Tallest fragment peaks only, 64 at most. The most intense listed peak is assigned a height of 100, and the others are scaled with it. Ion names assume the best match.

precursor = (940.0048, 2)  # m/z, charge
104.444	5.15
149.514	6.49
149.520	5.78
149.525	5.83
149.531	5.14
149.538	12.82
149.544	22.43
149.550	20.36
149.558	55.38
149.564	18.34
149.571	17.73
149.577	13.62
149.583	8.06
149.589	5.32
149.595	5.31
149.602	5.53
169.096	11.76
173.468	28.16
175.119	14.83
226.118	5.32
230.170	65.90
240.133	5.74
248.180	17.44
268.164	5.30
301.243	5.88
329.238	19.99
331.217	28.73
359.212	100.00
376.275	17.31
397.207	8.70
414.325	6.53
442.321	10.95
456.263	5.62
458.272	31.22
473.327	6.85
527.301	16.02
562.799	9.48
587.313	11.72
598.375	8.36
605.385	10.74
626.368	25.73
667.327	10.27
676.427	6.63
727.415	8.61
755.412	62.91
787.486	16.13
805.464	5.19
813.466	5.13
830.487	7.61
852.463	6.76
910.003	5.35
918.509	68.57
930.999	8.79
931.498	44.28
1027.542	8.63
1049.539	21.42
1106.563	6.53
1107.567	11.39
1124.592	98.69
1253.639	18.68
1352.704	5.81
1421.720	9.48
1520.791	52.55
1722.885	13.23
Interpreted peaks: y1 +R = 175.119, y4 +PVS = 458.272, y5 +E = 587.313, y9 = 1027.542, y10 +P = 1124.592, y10++ = 562.799, y11 +E = 1253.639, y12 +V = 1352.704, y14 +PA = 1520.791, b1 +(+229.16)-E = 359.212, b2 +P = 456.263, b3 +A = 527.301, b4 +V = 626.368, b5 +E = 755.412, b6 +P = 852.463, b11 = 1421.720, y10-NH3 = 1107.567, a1 = 331.217, a4 = 598.375, a5 = 727.415, precursor-H2O++ = 930.999, int. PA = 169.096, int. PAV = 268.164, int. PAVE = 397.207, int. PPTIEE = 667.327, tag ion = 230.170
Shortlist:
1) (+229.16)-EPAVEPPTIEEPVSR, secure
Modified residues: a TMT 6/10/11-plex tag on the N-terminus
Elemental formula: C80[13C]4H136N19[15N]O28
Monoisotopic mass: 1877.9937 Da
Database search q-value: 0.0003
From protein: Altered inheritance of mitochondria protein 21 (CTHT_0042770, G0SAM1)
Protein positions: 389-403
Neutral mass: 1877.995 Da

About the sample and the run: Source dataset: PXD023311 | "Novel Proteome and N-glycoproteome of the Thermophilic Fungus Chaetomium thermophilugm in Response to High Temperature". Organism(s): Thermochaetoides thermophila. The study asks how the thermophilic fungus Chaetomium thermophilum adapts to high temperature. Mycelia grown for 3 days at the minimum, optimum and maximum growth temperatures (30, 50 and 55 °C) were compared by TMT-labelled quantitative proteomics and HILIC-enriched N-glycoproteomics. Sample details: strain: CGMCC 3.17990; material: mycelium; medium: CCM medium; time: 3 days growth; temperature: 30, 50 and 55 °C mixed in one TMT set; fraction: 1. Enzyme used for proteolysis: trypsin. Acquired on Q Exactive Plus with HCD.